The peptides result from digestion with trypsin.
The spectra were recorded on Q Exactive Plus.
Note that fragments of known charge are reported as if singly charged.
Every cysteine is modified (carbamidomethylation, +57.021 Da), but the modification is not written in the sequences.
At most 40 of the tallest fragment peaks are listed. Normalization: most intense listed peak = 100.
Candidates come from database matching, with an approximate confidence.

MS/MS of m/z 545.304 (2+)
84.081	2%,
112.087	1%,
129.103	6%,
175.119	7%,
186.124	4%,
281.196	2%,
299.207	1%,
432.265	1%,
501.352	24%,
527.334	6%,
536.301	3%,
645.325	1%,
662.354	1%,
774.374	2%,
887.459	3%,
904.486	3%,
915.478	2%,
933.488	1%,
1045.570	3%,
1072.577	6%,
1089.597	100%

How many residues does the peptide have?
The peptide is 9 residues long.

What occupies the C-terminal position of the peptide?
Arginine, symbol R.

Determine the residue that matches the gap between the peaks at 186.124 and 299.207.
For a gap of 113.083, the match is leucine or isoleucine (L/I), with residue mass 113.084.

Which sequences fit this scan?
GKLETETRR
ID confidence: confident
Alternatives: nothing close

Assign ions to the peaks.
{"immonium K-NH3": 84.081, "immonium R-NH3": 112.087, "y1": 175.119, "b2": 186.124, "b3-H2O": 281.196, "b3": 299.207, "y3": 432.265, "p-H2O++": 536.301, "y5-NH3": 645.325, "y5": 662.354, "y6-NH3": 774.374, "y7-NH3": 887.459, "y7": 904.486, "b8": 915.478, "p": 1089.597}

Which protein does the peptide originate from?
Putative 4-hydroxy-4-methyl-2-oxoglutarate aldolase (HWQ14_06315, A0A7H8UD24), residues 192 to 200.

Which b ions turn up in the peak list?
b2, b3 and b8.

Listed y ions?
y1, y3, y5 and y7.

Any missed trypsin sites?
After K2 and R8; 2 in total.